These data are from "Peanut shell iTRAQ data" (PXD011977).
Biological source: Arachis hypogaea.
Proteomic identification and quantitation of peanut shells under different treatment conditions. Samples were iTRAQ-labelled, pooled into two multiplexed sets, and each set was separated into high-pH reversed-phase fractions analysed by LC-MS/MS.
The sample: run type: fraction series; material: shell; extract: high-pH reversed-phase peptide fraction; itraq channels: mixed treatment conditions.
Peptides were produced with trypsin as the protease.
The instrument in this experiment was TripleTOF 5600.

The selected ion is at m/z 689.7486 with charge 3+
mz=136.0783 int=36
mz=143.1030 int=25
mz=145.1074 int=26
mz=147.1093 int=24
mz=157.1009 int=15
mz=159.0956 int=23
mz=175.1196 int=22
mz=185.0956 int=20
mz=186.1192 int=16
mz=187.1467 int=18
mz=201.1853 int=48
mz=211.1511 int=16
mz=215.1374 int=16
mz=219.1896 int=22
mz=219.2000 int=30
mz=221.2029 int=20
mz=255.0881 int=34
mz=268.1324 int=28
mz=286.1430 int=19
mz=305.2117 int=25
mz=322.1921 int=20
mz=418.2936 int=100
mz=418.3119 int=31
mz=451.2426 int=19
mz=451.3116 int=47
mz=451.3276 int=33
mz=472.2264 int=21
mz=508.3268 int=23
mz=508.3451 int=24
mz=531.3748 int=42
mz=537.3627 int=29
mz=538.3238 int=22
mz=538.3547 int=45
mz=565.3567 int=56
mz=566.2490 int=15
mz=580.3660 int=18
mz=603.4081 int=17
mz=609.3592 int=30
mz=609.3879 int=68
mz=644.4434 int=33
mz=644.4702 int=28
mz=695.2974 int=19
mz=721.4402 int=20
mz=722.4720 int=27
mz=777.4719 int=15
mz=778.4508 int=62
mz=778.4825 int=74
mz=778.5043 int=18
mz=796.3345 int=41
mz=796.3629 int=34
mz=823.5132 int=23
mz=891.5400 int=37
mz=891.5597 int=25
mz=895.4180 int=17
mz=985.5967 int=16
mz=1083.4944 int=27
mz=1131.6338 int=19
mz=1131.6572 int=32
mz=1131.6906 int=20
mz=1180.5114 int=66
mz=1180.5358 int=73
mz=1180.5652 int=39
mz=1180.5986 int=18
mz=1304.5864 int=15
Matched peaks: {"whole tag": 305.21, "b1": 418.29, "y1": 451.31, "b2": 531.37, "y2": 538.35, "y3": 609.39, "b3": 644.47, "y4": 722.47, "y5": 823.51, "b6-H2O": 985.60, "b8": 1131.66}
Proposed peptide: (+304.21)-LLLEETAGLTIASK(+304.21) (high)
Share of listed intensity explained: 23%
Cleavages seen: 9 of 13
Source protein: Valine--tRNA ligase, mitochondrial (Ahy_A10g047195, A0A445B1V1)
Residues whose order the peaks leave open: E4-G8